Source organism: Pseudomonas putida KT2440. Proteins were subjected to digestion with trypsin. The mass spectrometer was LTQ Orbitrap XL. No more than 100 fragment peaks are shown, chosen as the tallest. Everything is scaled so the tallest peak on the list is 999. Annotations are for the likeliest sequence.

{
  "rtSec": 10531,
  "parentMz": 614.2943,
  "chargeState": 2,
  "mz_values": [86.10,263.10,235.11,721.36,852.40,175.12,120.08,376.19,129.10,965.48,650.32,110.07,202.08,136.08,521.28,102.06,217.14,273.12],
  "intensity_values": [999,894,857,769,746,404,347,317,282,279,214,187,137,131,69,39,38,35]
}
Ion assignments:
| m/z | ion |
|---|---|
| 175.12 | y1 +R |
| 521.28 | y4 +QAF |
| 650.32 | y5 +E |
| 721.36 | y6 +A |
| 852.40 | y7 +M |
| 965.48 | y8 +L |
| 263.10 | b2 +DF |
| 376.19 | b3 +L |
| 235.11 | a2 |
| 86.10 | immonium L/I |
| 102.06 | immonium E |
| 120.08 | immonium F |
Proposed peptides:
#1 DFLMAEQAFR - 0.85
#2 DFIMAEQAFR - 0.15
Modifications: none
Calculated monoisotopic mass: 1226.5754 Da
Error: -1.1 ppm
Bond coverage: 6 of 9
Organism: Pseudomonas putida
Precursor neutral mass: 1226.574 Da